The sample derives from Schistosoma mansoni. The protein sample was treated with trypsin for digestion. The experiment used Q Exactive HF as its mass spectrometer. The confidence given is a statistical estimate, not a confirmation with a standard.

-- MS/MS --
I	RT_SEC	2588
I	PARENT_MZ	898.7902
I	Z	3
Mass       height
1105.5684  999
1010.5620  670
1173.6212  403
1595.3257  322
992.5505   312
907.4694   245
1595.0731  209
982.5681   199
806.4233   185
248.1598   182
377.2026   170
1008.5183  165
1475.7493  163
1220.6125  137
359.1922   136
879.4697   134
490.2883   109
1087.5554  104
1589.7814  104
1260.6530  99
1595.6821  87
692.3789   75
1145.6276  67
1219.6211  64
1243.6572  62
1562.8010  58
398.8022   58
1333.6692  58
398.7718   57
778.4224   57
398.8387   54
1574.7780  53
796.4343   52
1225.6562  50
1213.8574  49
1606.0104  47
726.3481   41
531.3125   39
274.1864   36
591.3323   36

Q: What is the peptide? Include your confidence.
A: {"EQSVRPVTIYSTNNPTTNTTIETK": "99%"}

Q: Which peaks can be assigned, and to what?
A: 248.1598 is y2 | 359.1922 is y3-H2O | 377.2026 is y3 | 490.2883 is y4 | 591.3323 is y5 | 692.3789 is y6 | 778.4224 is b7-H2O | 796.4343 is b7 | 806.4233 is y7 | 879.4697 is b8-H2O | 907.4694 is y8 | 982.5681 is a9 | 992.5505 is b9-H2O | 1008.5183 is y9 | 1010.5620 is b9 | 1087.5554 is y10-H2O | 1105.5684 is y10 | 1145.6276 is a10 | 1173.6212 is b10 | 1219.6211 is y11 | 1260.6530 is b11 | 1333.6692 is y12 | 1475.7493 is b13 | 1589.7814 is b14